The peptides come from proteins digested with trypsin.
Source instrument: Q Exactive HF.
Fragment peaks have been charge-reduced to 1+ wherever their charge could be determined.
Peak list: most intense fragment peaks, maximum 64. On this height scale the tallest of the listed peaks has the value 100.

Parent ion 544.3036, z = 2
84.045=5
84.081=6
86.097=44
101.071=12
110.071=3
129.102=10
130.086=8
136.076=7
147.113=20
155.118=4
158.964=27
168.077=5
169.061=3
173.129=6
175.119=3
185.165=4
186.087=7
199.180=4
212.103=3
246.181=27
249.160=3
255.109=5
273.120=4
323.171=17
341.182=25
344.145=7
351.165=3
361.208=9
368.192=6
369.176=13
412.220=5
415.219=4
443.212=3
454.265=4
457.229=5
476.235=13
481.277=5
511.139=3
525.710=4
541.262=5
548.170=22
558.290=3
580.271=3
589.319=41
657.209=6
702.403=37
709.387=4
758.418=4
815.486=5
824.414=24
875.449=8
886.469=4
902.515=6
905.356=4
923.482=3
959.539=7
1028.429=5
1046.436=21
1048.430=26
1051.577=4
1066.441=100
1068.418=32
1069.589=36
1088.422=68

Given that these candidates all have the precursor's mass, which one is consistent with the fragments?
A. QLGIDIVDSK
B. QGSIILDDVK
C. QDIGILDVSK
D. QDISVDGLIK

Answer: B

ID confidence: 99%
Peak labels: immonium Q-17 at 84.045; immonium K-17 at 84.081; immonium L/I at 86.097; a1 at 101.071; y1-18 at 129.102; y1-17 at 130.086; y1 at 147.113; b2-18 at 168.077; b2-17 at 169.061; b2 at 186.087; y2 at 246.181; b3-18 at 255.109; b3 at 273.120; internal LDD at 344.145; y3 at 361.208; b4-18 at 368.192; b4-17 at 369.176; internal LDDV at 443.212; internal ILDD at 457.229; y4 at 476.235; b5-18 at 481.277; y5 at 589.319; y6 at 702.403; b7-18 at 709.387; y7 at 815.486; b8-18 at 824.414; y8 at 902.515; b9-18 at 923.482; y9 at 959.539